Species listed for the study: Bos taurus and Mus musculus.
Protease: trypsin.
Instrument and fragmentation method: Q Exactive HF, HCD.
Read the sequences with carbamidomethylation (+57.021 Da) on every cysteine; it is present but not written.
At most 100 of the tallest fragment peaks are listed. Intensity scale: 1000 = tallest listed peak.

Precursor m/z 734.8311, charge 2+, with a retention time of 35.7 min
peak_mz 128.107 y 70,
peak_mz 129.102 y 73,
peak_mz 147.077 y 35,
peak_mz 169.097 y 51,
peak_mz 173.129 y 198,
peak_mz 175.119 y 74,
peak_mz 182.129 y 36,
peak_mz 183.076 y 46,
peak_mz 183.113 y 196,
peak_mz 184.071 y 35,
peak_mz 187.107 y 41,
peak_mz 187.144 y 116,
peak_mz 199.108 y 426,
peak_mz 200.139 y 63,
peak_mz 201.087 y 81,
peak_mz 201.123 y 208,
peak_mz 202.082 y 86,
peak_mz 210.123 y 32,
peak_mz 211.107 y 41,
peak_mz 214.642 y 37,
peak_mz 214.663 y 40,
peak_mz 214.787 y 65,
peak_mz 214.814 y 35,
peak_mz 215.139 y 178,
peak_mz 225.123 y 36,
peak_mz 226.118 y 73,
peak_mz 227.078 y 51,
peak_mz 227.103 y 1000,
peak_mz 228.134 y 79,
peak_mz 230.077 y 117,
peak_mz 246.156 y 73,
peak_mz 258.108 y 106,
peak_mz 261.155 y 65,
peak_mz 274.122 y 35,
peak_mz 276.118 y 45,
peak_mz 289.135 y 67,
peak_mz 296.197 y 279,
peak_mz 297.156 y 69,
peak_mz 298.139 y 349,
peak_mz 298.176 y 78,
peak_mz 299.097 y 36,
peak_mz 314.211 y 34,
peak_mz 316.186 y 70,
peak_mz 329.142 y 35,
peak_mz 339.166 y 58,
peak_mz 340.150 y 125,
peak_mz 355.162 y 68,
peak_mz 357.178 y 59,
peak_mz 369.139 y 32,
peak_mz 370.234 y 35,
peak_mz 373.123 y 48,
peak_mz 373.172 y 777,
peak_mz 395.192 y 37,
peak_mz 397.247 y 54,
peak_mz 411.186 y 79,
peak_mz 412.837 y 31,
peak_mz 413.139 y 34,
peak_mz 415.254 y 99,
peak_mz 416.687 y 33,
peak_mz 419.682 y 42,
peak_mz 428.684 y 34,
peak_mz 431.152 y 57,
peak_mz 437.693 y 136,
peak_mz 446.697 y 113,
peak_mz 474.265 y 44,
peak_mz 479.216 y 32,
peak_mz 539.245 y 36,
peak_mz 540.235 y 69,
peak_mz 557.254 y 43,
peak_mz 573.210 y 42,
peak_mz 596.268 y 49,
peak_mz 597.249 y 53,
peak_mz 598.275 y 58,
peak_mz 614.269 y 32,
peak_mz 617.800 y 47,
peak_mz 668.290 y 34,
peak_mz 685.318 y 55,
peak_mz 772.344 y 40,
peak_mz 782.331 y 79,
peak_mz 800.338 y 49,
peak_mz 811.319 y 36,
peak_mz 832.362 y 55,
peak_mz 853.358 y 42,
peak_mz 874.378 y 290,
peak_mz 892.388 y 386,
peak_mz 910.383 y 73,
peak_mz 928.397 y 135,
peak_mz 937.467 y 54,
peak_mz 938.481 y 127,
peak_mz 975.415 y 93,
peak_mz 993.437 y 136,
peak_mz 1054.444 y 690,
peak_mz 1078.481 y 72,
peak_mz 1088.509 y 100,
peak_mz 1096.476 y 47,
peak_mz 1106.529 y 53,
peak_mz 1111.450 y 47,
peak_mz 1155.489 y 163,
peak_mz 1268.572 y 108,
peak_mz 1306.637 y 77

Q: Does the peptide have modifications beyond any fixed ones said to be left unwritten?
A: No, there is none to report.

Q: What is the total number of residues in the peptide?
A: The peptide has 16 residues.

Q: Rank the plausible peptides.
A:
1. QVEAEGADAGPAPEAG (confidence 0.99)

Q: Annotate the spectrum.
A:
147.077 → y2
200.139 → a2
210.123 → b2-H2O
211.107 → b2-NH3
226.118 → internal-AGP
228.134 → b2
258.108 → y3-H2O
276.118 → y3
297.156 → internal-AGPA
298.139 → internal-APE
329.142 → internal-AEGA
339.166 → b3-H2O
340.150 → b3-NH3
355.162 → y4-H2O
357.178 → b3
373.172 → y4
395.192 → internal-PAPE
411.186 → b4-NH3
539.245 → b5-H2O
540.235 → b5-NH3
557.254 → b5
596.268 → b6-H2O
597.249 → b6-NH3
598.275 → y7
614.269 → b6
668.290 → b7-NH3
685.318 → b7
772.344 → a8
782.331 → b8-H2O
800.338 → b8
853.358 → b9-H2O
910.383 → b10-H2O
928.397 → b10
1078.481 → b12-H2O
1096.476 → b12

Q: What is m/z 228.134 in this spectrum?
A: At m/z 228.134: b2, corresponding to the first 2 residues (QV), charge 1+.

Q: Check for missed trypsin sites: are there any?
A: Missed cleavages: none.

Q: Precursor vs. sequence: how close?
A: Referenced to the computed m/z of 734.8312, the error is -0.1 ppm.

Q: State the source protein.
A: Peripherin-2 (Prph2, P15499, Mus musculus), residues 331 to 346.